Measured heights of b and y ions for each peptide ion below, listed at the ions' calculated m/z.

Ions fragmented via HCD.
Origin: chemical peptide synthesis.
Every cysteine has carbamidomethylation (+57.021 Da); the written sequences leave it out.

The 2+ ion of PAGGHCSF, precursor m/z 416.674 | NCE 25
166.086 20 y(1)+
169.097 34 b(2)+
210.603 8 b(5)++
253.118 28 y(2)+
290.618 41 b(6)++
334.134 46 b(7)++
413.149 19 y(3)+
420.199 37 b(5)+
550.208 8 y(4)+
580.230 18 b(6)+
607.229 3 y(5)+
664.251 66 y(6)+
667.262 7 b(7)+
735.288 100 y(7)+

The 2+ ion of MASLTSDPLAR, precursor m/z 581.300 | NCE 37
175.119 15 y(1)+
203.085 17 b(2)+
246.156 2 y(2)+
290.117 15 b(3)+
359.240 1 y(3)+
403.201 1 b(4)+
456.293 100 y(4)+
571.320 4 y(5)+
658.352 13 y(6)+
759.400 26 y(7)+
872.484 6 y(8)+
959.516 15 y(9)+
1030.553 5 y(10)+

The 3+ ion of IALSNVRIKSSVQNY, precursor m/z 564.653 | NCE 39
182.081 47 y(1)+
185.128 100 b(2)+
296.124 17 y(2)+
298.213 3 b(3)+
385.245 1 b(4)+
424.183 4 y(3)+
499.287 1 b(5)+
585.354 1 b(11)++
598.356 2 b(6)+
697.873 1 y(12)++
754.457 5 b(7)+
789.934 3 y(14)++
825.410 1 y(7)+
867.541 1 b(8)+
1094.595 2 y(9)+
1169.700 1 b(11)+
1193.664 1 y(10)+
1394.739 1 y(12)+

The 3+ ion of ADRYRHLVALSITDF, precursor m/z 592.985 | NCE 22
166.086 37 y(1)+
281.113 30 y(2)+
382.161 10 y(3)+
495.245 1 y(4)+
506.278 2 b(8)++
541.796 2 b(9)++
598.338 8 b(10)++
641.854 22 b(11)++
698.396 56 b(12)++
748.920 67 b(13)++
806.434 100 b(14)++

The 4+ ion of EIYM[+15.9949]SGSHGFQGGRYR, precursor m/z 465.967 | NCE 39
175.119 54 y(1)+
243.134 5 b(2)+
276.156 6 y(4)++
338.182 10 y(2)+
359.849 41 y(9)+++
388.860 7 y(10)+++
407.867 10 y(11)+++
436.878 18 y(12)+++
442.230 18 y(7)++
470.741 100 y(8)++
539.271 54 y(9)++
582.786 27 y(10)++
608.326 8 y(5)+
611.297 39 y(11)++
654.813 67 y(12)++
728.331 10 y(13)++
736.385 5 y(6)+
940.475 8 y(8)+

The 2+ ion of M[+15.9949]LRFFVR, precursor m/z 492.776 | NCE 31
175.119 100 y(1)+
261.127 4 b(2)+
274.187 8 y(2)+
362.716 3 y(5)++
417.228 4 b(3)+
419.258 15 y(6)++
421.256 16 y(3)+
568.324 42 y(4)+
711.365 20 b(5)+
810.433 29 b(6)+

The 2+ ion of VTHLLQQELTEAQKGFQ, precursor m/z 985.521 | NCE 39
147.076 15 y(1)+
201.123 1 b(2)+
338.182 100 b(3)+
351.166 1 y(3)+
451.266 46 b(4)+
475.259 3 b(8)++
479.261 30 y(4)+
564.350 17 b(5)+
607.320 4 y(5)+
678.357 6 y(6)+
692.409 10 b(6)+
807.400 2 y(7)+
820.468 6 b(7)+
908.447 2 y(8)+
949.510 10 b(8)+
1021.531 1 y(9)+
1062.594 3 b(9)+
1163.642 2 b(10)+
1292.684 1 b(11)+
1363.722 1 b(12)+
1519.775 1 y(13)+

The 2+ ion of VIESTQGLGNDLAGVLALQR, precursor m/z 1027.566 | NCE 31
175.119 18 y(1)+
213.160 34 b(2)+
303.178 23 y(2)+
342.202 16 b(3)+
416.262 25 y(3)+
429.234 5 b(4)+
487.299 40 y(4)+
530.282 3 b(5)+
600.383 50 y(5)+
658.341 4 b(6)+
699.451 8 y(6)+
715.362 13 b(7)+
756.473 48 y(7)+
762.928 2 y(15)++
827.510 40 y(8)+
885.468 2 b(9)+
940.594 32 y(9)+
1055.621 24 y(10)+
1114.537 2 b(11)+
1169.664 19 y(11)+
1226.685 100 y(12)+
1298.659 1 b(13)+
1339.769 19 y(13)+
1396.791 64 y(14)+
1524.849 12 y(15)+
1625.897 7 y(16)+
1712.929 7 y(17)+
1841.972 3 y(18)+

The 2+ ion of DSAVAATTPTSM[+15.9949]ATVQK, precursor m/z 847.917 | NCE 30
147.113 10 y(1)+
203.066 4 b(2)+
274.103 47 b(3)+
275.171 8 y(2)+
373.172 33 b(4)+
374.240 7 y(3)+
444.209 27 b(5)+
489.750 9 y(9)++
546.325 5 y(5)+
616.294 7 b(7)+
746.887 5 y(15)++
780.392 5 y(7)+
978.492 100 y(9)+
1079.540 28 y(10)+
1180.588 41 y(11)+
1251.625 29 y(12)+
1322.662 35 y(13)+

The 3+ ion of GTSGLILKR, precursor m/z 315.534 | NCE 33
159.076 12 b(2)+
175.119 94 y(1)+
208.653 3 y(3)++
265.195 12 y(4)++
303.214 45 y(2)+
321.737 8 y(5)++
350.247 12 y(6)++
393.763 9 y(7)++
416.298 100 y(3)+
529.298 4 b(6)+
529.382 92 y(4)+
642.466 15 y(5)+
699.488 12 y(6)+